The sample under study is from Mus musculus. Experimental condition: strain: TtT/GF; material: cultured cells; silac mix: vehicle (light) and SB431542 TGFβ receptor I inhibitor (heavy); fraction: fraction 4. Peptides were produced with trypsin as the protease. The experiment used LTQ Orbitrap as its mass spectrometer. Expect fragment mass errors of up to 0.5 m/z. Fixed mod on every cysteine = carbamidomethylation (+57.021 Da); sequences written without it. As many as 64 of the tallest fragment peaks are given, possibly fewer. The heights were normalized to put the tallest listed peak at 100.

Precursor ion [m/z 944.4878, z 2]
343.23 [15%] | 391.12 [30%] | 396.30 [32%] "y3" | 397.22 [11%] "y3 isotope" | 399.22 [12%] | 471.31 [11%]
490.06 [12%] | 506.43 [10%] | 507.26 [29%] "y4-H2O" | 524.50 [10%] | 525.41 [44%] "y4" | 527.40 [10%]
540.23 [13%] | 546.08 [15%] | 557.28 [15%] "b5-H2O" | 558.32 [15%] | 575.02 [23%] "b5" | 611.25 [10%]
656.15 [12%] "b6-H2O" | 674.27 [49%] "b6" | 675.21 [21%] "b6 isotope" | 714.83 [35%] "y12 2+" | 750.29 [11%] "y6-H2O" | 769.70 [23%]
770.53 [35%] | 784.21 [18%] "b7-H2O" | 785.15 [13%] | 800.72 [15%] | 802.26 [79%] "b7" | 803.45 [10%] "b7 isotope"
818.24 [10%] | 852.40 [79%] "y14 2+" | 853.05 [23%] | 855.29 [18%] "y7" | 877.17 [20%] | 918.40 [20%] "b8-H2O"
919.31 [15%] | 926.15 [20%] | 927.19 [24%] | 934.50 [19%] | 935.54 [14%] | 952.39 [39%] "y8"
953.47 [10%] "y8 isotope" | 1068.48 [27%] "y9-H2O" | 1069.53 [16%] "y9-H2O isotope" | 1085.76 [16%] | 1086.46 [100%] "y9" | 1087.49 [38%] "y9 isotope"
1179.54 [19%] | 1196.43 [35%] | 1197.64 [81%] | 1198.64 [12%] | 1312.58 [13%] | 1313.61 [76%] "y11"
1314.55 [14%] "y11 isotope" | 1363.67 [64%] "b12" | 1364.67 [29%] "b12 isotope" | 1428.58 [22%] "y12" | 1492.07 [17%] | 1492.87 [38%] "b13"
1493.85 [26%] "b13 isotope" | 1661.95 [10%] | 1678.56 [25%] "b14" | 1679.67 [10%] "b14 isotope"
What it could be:
* ALFQDVQK(+6.02)PSQDEWGK(+6.02) (99%)
PTMs: a heavy SILAC label on K8 and a heavy SILAC label on K16
Molecular formula: C72[13C]12H126N22O27
Precursor error: +2.4 ppm
Matched intensity: 64%
Bonds covered: 10 of 15
Precursor neutral mass: 1886.961 Da
Order not fixed by the main ion series: A1-L2, F3-Q4, S10-D12, G15-K16